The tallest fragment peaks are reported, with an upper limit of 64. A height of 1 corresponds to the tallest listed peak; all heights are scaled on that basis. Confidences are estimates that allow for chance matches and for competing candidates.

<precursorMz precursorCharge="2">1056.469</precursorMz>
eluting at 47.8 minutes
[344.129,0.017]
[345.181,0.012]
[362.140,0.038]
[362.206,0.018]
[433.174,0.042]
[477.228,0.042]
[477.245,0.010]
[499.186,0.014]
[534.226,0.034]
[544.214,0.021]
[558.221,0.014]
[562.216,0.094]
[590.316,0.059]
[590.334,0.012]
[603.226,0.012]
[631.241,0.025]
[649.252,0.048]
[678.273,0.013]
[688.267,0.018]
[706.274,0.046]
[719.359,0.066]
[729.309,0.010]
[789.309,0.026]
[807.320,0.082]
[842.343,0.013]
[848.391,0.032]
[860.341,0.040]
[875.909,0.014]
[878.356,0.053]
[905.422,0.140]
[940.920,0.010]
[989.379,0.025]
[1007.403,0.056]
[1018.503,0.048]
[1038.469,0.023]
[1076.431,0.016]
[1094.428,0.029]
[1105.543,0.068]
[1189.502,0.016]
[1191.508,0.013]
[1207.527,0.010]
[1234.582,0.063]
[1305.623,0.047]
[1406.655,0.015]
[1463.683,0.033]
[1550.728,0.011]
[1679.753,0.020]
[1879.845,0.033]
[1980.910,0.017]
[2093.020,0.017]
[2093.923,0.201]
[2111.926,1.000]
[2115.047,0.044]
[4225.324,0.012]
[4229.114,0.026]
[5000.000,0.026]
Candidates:
1. MTEAESGTAESLGEELDTNK (confidence 0.99)
Chemical formula: C84H138N22O39S
Monoisotopic mass: 2110.9212 Da
Bond coverage: 17 of 19
From protein: EF-hand domain-containing protein (EDS130_LOCUS14841, A0A814GF49)
Residues: 225-244
Observed mass: 2110.923 Da
Stretches of unproven order: T18-K20
Fragment assignments: 344.13 -> b3-H2O, 345.18 -> y3-NH3, 362.14 -> b3, 362.21 -> y3, 433.17 -> b4, 477.23 -> y4, 534.23 -> a5, 544.21 -> b5-H2O, 562.22 -> b5, 590.32 -> y5, 631.24 -> b6-H2O, 649.25 -> b6, 678.27 -> a7, 688.27 -> b7-H2O, 706.27 -> b7, 719.36 -> y6, 789.31 -> b8-H2O, 807.32 -> b8, 848.39 -> y7, 860.34 -> b9-H2O, 875.91 -> y17^2, 878.36 -> b9, 905.42 -> y8, 989.38 -> b10-H2O, 1007.40 -> b10, 1018.50 -> y9, 1076.43 -> b11-H2O, 1094.43 -> b11, 1105.54 -> y10, 1189.50 -> b12-H2O, 1207.53 -> b12, 1234.58 -> y11, 1305.62 -> y12, 1406.66 -> y13, 1463.68 -> y14, 1550.73 -> y15, 1679.75 -> y16, 1879.85 -> y18, 1980.91 -> y19, 2111.93 -> parent

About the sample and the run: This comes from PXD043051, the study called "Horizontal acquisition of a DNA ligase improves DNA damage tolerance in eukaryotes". The sample analysed here came from Adineta vaga. Conditions of this sample: material: whole animal soluble protein extract. Digestion: trypsin. Data were collected on timsTOF Pro.